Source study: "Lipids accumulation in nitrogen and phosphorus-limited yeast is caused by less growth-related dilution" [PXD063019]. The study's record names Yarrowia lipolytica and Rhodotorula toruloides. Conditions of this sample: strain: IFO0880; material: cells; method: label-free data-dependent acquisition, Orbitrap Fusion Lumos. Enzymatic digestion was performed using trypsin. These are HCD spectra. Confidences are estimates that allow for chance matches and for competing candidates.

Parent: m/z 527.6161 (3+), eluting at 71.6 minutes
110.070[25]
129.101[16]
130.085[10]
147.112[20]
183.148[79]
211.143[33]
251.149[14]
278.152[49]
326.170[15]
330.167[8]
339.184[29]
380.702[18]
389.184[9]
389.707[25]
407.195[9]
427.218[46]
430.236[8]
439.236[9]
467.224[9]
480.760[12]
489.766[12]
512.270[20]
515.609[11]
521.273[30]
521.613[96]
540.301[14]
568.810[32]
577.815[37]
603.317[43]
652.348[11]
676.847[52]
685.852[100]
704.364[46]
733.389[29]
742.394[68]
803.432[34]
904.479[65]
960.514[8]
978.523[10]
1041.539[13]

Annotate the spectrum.
147.112 [y1+ +K]; 278.152 [y2+ +M]; 407.195 [y3+ +E]; 603.317 [y5+ +PV]; 704.364 [y6+ +T]; 803.432 [y7+ +V]; 904.479 [y8+ +T]; 1041.539 [y9+ +H]; 521.273 [y9++]; 577.815 [y10++ +I]; 685.852 [y12++ +TD]; 742.394 [y13++ +L]; 211.143 [b2+ +PL]; 427.218 [b4+ +TD]; 540.301 [b5+ +I]; 339.184 [b6++ +H]; 389.707 [b7++ +T]; 978.523 [b9+ +VT]; 489.766 [b9++]; 652.348 [b12++ +PVE]; 129.101 [y1-H2O+]; 130.085 [y1-NH3+]; 389.184 [y3-H2O+]; 512.270 [y9-H2O++]; 568.810 [y10-H2O++]; 676.847 [y12-H2O++]; 733.389 [y13-H2O++]; 380.702 [b7-H2O++]; 430.236 [b8-H2O++]; 960.514 [b9-H2O+]; 480.760 [b9-H2O++]; 183.148 [a2+]; 521.613 [parent-H2O+++]; 251.149 [int IH]; 326.170 [int PVE]; 330.167 [int LTD]; 467.224 [int TDIH]; 110.070 [immonium H]

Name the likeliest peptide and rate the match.
PLTDIHTVTPVEMK
Reliability: confident
Next best: n/a